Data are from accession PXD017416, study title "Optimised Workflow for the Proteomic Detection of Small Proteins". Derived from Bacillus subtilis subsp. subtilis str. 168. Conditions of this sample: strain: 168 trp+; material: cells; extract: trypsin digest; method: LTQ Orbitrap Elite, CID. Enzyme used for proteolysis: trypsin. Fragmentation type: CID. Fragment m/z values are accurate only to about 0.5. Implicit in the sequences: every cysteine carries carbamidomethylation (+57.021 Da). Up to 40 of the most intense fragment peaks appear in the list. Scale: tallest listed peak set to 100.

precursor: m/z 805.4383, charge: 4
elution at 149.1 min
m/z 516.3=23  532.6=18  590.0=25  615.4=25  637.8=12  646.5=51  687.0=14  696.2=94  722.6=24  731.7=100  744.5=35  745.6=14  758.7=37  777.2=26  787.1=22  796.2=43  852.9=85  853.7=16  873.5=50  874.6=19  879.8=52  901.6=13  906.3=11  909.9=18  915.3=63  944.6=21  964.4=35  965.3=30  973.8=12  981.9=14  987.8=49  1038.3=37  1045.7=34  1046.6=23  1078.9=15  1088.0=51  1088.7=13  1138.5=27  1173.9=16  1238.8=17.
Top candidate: RVPTPNVSLVDLVAELNQEVTAEEVNAALK (very high)
Precursor mass error: +1.5 ppm
Explained intensity: 77%
Bonds covered: 16 of 29
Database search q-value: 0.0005
Measured neutral mass: 3217.724 Da
Stretches of unproven order: R1-V10, N26-K30
What each peak is: b14(2+) 731.7, b13(2+) 696.2, b16(2+) 852.9, y17(2+) 915.3, y16(2+) 879.8, b20(2+) 1088.0, b12(2+) 646.5, y8 873.5, b15(2+) 796.2, b19(2+) 1038.3, y14(2+) 758.7, y7 744.5, y10 1045.7, b21(2+) 1138.5, b11(2+) 590.0, y6 615.4, y5 516.3, b15-H2O(2+) 787.1, y9 944.6, y8 13C 874.6, b17(2+) 909.9, b10(2+) 532.6, b22(2+) 1173.9, y20(2+) or b20-H2O(2+) 1078.9, y7 13C 745.6, b18(2+) 973.8